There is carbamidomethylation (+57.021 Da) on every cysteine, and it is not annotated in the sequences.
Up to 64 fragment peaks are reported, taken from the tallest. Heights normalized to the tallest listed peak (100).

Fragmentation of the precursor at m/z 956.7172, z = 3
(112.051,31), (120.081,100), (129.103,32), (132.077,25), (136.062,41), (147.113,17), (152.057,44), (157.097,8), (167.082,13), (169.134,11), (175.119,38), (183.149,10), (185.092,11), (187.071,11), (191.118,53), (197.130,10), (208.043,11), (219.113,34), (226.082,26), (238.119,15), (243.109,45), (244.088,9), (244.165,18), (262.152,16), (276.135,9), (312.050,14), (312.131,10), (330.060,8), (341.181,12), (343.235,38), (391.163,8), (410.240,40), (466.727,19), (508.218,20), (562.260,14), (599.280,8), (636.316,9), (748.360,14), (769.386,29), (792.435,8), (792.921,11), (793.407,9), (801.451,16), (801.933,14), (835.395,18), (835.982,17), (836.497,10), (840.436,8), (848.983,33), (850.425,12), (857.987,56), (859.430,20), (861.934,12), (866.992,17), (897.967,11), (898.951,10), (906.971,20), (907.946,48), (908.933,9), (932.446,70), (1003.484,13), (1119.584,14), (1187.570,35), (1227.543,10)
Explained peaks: [(120.081, "immonium F"), (175.119, "y1"), (191.118, "a2"), (219.113, "b2"), (276.135, "b3"), (391.163, "b4"), (466.727, "y9 2+"), (562.260, "y5"), (748.360, "y7"), (835.395, "y8"), (932.446, "y9"), (1003.484, "y10"), (1187.570, "y12")]
Call: FAGDGEEEDGARS[Phospho]VT[Phospho]PSAPSSVTNGDR
Chance of being right: 85%
Lower-ranked matches: none in contention
PTMs: phosphorylation on S13 and phosphorylation on T15
Chemical formula: C109H172N34O53P2
Precursor error: +0.5 ppm
Explained intensity: 31%
Cleavages seen: 10 of 26
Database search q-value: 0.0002
Residues the ladder does not order: F1-A2, G5-T15, P16-S17, S21-V22, T23-D26

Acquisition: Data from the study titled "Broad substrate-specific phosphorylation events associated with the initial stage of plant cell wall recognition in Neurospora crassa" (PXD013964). The sample was obtained from Neurospora crassa. Sample conditions: strain: FGSC 2489; genotype: wild type; medium: Vogel's salts, pre-grown on 2% sucrose; treatment: D-xylose; dose: 2 mM; time: 2 minute; extract: IMAC phosphopeptide enrichment. The protein sample was treated with trypsin for digestion. Note that the instrument was Q Exactive.